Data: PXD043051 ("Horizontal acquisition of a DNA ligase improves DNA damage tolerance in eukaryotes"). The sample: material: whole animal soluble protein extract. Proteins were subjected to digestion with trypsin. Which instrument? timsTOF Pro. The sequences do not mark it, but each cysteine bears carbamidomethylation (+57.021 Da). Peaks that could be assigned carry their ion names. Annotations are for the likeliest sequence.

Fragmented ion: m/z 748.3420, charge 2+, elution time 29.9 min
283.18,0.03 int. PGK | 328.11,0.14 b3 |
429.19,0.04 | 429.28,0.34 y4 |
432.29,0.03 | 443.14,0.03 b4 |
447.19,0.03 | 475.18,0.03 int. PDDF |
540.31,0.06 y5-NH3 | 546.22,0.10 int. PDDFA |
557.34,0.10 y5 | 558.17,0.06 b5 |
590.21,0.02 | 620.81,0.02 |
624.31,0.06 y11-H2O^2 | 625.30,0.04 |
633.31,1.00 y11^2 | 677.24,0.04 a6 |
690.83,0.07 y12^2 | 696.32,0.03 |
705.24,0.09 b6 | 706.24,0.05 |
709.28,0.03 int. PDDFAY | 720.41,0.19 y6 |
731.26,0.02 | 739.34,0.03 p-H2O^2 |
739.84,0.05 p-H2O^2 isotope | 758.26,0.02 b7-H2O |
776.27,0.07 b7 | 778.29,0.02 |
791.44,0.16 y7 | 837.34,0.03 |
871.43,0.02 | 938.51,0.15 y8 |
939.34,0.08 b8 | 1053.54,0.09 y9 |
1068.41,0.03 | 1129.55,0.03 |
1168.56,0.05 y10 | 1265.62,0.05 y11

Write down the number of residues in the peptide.
A total of 13 residues.

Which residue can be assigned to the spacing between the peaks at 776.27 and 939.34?
The peaks are 163.07 apart, matching tyrosine (Y) with residue mass 163.06.

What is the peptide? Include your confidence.
DDPDDFAYQPGKK
How sure: 0.99
Other candidates: -

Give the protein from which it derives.
Uncharacterized protein (XAT740_LOCUS18099, A0A814NUS1, Adineta ricciae), residues 295 to 307 (shared; other genes: 11).

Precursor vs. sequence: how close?
Theoretical m/z = 748.3386, thus error = +4.5 ppm.

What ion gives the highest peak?
The ion y11^2 gives the peak at m/z 633.31; it corresponds to the last 11 residues (PDDFAYQPGKK), charge 2+.